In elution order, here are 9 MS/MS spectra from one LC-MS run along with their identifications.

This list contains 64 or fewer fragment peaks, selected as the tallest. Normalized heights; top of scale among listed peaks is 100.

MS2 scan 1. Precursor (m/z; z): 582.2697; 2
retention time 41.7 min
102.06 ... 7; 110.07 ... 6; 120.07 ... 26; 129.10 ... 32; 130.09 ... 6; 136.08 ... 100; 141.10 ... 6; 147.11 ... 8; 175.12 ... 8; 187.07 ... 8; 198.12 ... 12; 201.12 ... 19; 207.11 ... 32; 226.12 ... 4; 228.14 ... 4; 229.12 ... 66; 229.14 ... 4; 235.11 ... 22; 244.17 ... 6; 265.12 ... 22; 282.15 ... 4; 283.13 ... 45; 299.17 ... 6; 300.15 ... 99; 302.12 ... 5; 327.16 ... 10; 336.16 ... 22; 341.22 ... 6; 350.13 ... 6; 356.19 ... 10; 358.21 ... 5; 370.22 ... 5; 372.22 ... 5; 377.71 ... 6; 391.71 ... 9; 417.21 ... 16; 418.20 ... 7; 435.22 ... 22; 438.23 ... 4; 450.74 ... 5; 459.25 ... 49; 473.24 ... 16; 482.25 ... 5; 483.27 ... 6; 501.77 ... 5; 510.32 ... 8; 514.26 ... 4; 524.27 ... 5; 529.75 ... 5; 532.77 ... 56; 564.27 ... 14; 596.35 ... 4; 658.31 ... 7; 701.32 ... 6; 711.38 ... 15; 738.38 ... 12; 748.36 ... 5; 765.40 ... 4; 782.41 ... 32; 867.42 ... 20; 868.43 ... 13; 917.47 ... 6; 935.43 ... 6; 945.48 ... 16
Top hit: DLSFHSNSEK (90%)
Modifications: none
Cleavages seen: 4 of 9
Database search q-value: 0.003
Peak identities:
- 102.06: imm. E
- 110.07: imm. H
- 129.10: y1-H2O
- 130.09: y1-NH3
- 147.11: y1
- 201.12: a2
- 229.12: b2
- 564.27: y5
- 701.32: y6
- 935.43: y8

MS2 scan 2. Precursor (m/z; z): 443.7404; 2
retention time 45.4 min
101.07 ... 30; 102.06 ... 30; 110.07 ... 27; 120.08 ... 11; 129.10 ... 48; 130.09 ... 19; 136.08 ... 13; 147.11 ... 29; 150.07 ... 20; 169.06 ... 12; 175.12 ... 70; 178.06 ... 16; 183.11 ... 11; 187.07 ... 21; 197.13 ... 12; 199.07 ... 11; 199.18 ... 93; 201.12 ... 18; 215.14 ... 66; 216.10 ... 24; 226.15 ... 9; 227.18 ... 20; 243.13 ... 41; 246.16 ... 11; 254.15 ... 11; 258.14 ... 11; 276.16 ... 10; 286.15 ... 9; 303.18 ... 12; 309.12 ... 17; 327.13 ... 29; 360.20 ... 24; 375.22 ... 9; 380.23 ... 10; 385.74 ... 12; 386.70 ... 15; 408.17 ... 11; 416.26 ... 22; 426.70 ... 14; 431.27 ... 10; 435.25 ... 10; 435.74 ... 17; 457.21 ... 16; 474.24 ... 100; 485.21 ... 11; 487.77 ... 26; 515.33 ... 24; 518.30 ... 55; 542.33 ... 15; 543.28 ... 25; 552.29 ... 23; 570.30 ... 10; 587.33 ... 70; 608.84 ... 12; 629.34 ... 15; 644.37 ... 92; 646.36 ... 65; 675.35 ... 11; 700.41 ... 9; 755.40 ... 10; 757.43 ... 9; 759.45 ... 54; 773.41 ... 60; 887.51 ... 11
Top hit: EGLLNNAR (99%)
Modifications: none
Cleavages seen: 7 of 7
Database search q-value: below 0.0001
Peak identities:
- 102.06: a1
- 169.06: b2-H2O
- 175.12: y1
- 187.07: b2
- 246.16: y2
- 360.20: y3
- 457.21: y4-NH3
- 474.24: y4
- 570.30: y5-NH3
- 587.33: y5
- 700.41: y6
- 757.43: y7
Probable co-eluting peptide: LLESQLQSQKR, 3+, precursor 443.92. Ions: b2 227.18, y3 431.27, y4 518.30, y5 646.36, y6 759.45, y7 887.51

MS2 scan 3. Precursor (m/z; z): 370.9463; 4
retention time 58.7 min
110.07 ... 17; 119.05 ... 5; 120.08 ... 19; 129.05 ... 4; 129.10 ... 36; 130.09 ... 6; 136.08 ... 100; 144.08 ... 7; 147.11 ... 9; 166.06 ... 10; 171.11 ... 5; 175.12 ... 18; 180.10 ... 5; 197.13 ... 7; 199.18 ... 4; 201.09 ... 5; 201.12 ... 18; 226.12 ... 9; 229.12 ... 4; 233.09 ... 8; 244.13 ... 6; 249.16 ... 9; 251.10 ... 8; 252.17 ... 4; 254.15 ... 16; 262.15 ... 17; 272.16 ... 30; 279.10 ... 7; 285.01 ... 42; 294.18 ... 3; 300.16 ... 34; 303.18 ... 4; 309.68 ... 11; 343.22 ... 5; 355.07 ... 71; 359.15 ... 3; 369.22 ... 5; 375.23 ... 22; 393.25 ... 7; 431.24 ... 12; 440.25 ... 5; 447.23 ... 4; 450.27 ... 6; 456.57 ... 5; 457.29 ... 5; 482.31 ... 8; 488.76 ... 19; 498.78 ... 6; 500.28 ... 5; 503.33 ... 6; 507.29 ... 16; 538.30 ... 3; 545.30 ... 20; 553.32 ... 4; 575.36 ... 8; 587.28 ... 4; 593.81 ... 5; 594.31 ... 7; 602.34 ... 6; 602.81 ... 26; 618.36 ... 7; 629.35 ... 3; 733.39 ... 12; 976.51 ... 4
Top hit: LYDLDKDDKISR (99%)
Modifications: none
Cleavages seen: 11 of 11
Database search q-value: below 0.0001
Peak identities:
- 136.08: imm. Y
- 175.12: y1
- 249.16: a2
- 252.17: y4²⁺
- 262.15: y2
- 309.68: y5²⁺
- 359.15: int DKD
- 375.23: y3
- 431.24: y7²⁺
- 456.57: y11³⁺
- 488.76: y8²⁺
- 503.33: y4
- 545.30: y9²⁺
- 602.81: y10²⁺
- 618.36: y5
- 733.39: y6
- 976.51: y8

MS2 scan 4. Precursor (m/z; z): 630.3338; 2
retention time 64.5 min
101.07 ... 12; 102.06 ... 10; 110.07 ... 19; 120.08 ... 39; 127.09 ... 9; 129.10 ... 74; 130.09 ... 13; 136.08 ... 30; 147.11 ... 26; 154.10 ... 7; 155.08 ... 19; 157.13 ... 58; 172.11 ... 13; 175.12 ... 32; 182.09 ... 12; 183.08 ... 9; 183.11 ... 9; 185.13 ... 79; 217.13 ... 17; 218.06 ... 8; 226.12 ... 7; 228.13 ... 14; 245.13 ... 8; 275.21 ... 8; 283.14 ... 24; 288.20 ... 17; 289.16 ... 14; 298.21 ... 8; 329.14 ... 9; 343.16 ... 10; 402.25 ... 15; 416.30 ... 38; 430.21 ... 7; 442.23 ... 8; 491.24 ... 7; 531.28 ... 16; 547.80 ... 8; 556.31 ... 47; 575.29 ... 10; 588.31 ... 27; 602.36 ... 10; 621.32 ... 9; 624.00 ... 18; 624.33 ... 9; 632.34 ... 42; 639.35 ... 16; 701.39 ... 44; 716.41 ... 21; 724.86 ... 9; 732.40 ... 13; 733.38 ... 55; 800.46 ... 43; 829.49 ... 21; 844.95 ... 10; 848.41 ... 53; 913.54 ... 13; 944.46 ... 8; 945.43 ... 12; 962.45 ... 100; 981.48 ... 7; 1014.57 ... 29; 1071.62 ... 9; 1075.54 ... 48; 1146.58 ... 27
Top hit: IALNDTTEINR (99%)
Modifications: none
Cleavages seen: 9 of 10
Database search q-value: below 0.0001
Peak identities:
- 102.06: imm. E
- 157.13: a2
- 175.12: y1
- 185.13: b2
- 228.13: int LN
- 289.16: y2
- 298.21: b3
- 343.16: int LND
- 402.25: y3
- 621.32: prec-H2O²⁺
- 632.34: y5
- 733.38: y6
- 848.41: y7
- 945.43: y8-NH3
- 962.45: y8
- 1075.54: y9
- 1146.58: y10
Probable co-eluting peptide: FPGQLNADLRK, 2+, precursor 629.85. Ions: y1 147.11, b2 245.13, y3 416.30, b4 430.21, y5 602.36, y6 716.41, y7 829.49, y9 1014.57

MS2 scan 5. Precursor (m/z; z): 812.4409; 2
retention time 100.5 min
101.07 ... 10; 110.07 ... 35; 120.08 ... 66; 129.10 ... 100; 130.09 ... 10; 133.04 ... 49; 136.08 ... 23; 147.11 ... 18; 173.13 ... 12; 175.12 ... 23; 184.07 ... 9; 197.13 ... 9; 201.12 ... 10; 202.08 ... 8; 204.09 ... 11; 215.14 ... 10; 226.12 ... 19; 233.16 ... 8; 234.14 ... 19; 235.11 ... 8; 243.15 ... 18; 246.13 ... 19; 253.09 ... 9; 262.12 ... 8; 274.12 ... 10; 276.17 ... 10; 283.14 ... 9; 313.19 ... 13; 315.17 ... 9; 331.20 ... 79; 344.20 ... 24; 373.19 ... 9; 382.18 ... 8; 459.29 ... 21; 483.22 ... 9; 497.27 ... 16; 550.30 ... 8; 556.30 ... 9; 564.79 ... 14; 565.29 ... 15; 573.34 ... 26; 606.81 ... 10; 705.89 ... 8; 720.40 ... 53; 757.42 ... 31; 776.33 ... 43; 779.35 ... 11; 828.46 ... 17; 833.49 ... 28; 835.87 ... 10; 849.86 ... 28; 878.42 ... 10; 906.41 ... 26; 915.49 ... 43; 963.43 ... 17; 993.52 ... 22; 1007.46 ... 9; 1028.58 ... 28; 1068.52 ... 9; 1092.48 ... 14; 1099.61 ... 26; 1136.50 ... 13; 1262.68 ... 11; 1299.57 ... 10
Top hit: LTFYALSAPEKLDR (99%)
Modifications: none
Cleavages seen: 8 of 13
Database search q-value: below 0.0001
Peak identities:
- 120.08: imm. F
- 136.08: imm. Y
- 175.12: y1
- 197.13: b2-H2O
- 215.14: b2
- 344.20: b3-H2O
- 382.18: int FYA
- 483.22: int TFYA
- 550.30: y10²⁺
- 757.42: y6
- 828.46: y7
- 915.49: y8
- 1028.58: y9
- 1099.61: y10
- 1262.68: y11

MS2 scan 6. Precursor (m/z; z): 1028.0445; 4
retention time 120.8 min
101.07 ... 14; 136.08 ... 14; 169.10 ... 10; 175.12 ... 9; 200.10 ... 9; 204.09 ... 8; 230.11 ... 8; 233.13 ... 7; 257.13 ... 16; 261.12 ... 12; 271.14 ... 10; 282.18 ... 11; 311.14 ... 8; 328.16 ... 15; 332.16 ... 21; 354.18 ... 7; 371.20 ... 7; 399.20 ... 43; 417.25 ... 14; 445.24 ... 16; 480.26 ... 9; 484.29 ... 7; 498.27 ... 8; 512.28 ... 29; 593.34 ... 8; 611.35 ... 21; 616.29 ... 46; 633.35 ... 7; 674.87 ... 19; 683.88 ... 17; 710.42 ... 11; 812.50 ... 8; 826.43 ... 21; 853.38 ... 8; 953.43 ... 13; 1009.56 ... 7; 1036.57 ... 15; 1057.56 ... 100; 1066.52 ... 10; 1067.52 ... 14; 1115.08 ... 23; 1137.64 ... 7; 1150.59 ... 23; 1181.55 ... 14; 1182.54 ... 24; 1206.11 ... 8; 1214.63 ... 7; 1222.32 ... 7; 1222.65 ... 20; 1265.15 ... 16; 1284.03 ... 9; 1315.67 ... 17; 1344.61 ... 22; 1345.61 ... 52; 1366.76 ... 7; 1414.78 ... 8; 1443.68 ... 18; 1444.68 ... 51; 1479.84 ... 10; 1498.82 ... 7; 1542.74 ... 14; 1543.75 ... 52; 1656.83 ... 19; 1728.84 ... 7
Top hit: YPALPRPLTQQTLTTQADPSTEERPPALPLPLPGGEEK (90%)
Modifications: none
Cleavages seen: 16 of 37
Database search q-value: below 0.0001
Peak identities:
- 101.07: imm. Q
- 136.08: imm. Y
- 233.13: a2
- 261.12: b2
- 282.18: int PAL
- 332.16: b3
- 417.25: a4
- 445.24: b4
- 616.29: y6
- 633.35: b11²⁺
- 674.87: b12-H2O²⁺
- 683.88: b12²⁺
- 826.43: y8
- 1036.57: y10
- 1057.56: y20²⁺
- 1115.08: y21²⁺
- 1137.64: b10
- 1150.59: y22²⁺
- 1206.11: y23-NH3²⁺
- 1214.63: y23²⁺
- 1222.32: y34³⁺
- 1222.65: y34³⁺ iso1
- 1265.15: y24²⁺
- 1315.67: y25²⁺
- 1366.76: b12
- 1414.78: y14
- 1479.84: b13
Probable co-eluting peptide: GAQAAIVVYDITNEESFAR, 2+, precursor 1027.51. Ions: y1 175.12, b3 257.13, b4 328.16, b5 399.20, y4 480.26, b6 512.28, b7 611.35, b8 710.42, y8 953.43, y9 1066.52, y10 1181.55, y11 1344.61, y12 1443.68, y13 1542.74

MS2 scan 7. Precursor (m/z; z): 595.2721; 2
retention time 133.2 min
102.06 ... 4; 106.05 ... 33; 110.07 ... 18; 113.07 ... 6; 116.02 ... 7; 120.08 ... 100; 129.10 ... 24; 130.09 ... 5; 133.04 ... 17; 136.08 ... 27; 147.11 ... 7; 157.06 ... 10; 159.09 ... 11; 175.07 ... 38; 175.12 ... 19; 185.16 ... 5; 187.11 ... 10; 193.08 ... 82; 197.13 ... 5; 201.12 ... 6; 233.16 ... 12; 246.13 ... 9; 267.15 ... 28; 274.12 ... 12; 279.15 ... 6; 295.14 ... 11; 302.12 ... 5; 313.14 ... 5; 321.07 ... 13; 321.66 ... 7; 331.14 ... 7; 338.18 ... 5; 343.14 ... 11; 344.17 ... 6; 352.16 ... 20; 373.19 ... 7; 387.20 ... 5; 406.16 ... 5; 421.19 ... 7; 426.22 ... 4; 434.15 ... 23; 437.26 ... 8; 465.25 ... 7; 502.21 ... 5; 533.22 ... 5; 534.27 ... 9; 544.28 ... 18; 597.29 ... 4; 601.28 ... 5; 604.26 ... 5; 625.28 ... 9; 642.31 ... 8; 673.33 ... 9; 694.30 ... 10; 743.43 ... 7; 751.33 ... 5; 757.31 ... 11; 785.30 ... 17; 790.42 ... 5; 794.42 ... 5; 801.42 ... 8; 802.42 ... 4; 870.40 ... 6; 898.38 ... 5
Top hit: FFGLC(+57.02)C(+57.02)LVSS (99%)
Modifications: carbamidomethylation on C5 and carbamidomethylation on C6
Cleavages seen: 7 of 9
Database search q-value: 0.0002
Peak identities:
- 106.05: y1
- 120.08: imm. F
- 133.04: imm. C(cam)
- 175.07: y2-H2O
- 187.11: int VS
- 193.08: y2
- 246.13: int LC(+57.02)-CO
- 267.15: a2
- 274.12: int LC(+57.02)
- 295.14: b2
- 321.07: int C(+57.02)C(+57.02)
- 331.14: int GLC(+57.02)
- 352.16: b3
- 373.19: int C(+57.02)LV
- 434.15: int LC(+57.02)C(+57.02)
- 437.26: a4
- 465.25: b4
- 533.22: int C(+57.02)C(+57.02)LV
- 597.29: a5
- 625.28: b5
- 757.31: a6
- 785.30: b6

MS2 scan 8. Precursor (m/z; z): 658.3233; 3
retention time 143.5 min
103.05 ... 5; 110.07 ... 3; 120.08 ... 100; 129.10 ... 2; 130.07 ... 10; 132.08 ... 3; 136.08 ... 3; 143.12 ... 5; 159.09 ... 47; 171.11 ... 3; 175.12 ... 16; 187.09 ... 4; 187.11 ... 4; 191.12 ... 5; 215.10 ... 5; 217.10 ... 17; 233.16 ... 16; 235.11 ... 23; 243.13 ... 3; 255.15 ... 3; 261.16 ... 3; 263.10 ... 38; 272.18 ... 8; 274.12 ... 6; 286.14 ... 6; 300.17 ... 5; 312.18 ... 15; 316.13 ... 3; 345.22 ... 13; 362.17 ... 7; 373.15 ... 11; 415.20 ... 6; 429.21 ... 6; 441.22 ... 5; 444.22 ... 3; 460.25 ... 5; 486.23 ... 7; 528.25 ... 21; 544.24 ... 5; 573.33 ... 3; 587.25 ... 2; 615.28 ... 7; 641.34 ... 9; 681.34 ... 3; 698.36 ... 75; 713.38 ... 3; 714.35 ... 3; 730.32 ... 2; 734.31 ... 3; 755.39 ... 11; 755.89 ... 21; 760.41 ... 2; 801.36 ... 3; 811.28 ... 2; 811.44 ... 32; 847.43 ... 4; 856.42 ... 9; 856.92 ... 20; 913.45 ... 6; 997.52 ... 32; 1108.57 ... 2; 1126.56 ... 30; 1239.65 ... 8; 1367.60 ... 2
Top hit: FDVADWLEWLGLSEHR (99%)
Modifications: none
Cleavages seen: 13 of 15
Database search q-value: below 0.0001
Peak identities:
- 110.07: imm. H
- 120.08: imm. F
- 143.12: int VA-CO
- 159.09: imm. W
- 171.11: int VA
- 175.12: y1
- 187.11: int DV-CO
- 215.10: int DV
- 235.11: a2
- 243.13: int LE
- 263.10: b2
- 272.18: int WL-CO
- 286.14: int DVA
- 300.17: int WL
- 312.18: y2
- 316.13: int EW
- 362.17: b3
- 373.15: int ADW
- 415.20: b4-H2O
- 429.21: int WLE
- 441.22: y3
- 486.23: int ADWL
- 528.25: y4
- 544.24: int DWLE
- 641.34: y5
- 698.36: y6
- 734.31: b6
- 811.44: y7
- 847.43: y14-NH3²⁺
- 913.45: y15²⁺
- 997.52: y8
- 1126.56: y9
- 1239.65: y10

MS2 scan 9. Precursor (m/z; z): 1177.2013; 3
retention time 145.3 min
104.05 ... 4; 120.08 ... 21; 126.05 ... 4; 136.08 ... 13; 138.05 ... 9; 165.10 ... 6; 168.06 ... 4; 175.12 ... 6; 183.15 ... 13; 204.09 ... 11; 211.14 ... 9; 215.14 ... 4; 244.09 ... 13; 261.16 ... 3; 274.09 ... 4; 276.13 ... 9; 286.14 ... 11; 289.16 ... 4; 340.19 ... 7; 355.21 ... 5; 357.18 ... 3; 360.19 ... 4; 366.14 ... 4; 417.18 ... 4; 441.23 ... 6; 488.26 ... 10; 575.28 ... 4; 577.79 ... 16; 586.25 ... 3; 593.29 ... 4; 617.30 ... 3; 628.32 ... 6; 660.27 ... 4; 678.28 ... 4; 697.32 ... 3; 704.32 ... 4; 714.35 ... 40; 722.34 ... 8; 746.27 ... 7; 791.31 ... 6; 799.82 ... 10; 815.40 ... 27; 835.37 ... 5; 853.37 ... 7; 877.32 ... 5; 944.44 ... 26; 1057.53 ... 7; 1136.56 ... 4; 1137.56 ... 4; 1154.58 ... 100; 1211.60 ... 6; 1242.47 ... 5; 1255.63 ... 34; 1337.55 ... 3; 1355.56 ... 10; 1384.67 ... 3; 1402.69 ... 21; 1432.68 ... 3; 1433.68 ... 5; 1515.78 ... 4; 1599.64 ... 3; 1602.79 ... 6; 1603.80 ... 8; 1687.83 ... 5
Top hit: LTYSQEMC(+57.02)DNIQDMLGDLFTPIETPEAQNR (99%)
Modifications: carbamidomethylation on C8
Cleavages seen: 19 of 29
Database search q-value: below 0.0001
Peak identities:
- 104.05: imm. M
- 120.08: imm. F
- 136.08: imm. Y
- 175.12: y1
- 183.15: int PI-CO
- 211.14: int PI
- 215.14: b2
- 244.09: int QD
- 261.16: int LF
- 286.14: int LGD
- 289.16: y2
- 340.19: int PIE
- 357.18: int IQD
- 360.19: b3-H2O
- 417.18: int DMLG
- 441.23: int TPIE
- 488.26: y4
- 575.28: b5-H2O
- 577.79: y10²⁺
- 593.29: b5
- 617.30: y5
- 628.32: y11²⁺
- 697.32: y6-NH3
- 704.32: b6-H2O
- 714.35: y6
- 722.34: b6
- 815.40: y7
- 853.37: b7
- 944.44: y8
- 1057.53: y9
- 1136.56: y10-H2O
- 1137.56: y10-NH3
- 1154.58: y10
- 1242.47: b10
- 1255.63: y11
- 1337.55: b11-H2O
- 1355.56: b11
- 1384.67: y12-H2O
- 1402.69: y12
- 1515.78: y13
- 1687.83: y15

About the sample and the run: The sample was prepared from Mus musculus. Sample details: genotype: wild type; material: forebrain; extract: integral membrane fraction (carbonate-extracted); time: adult. Proteolysis: trypsin.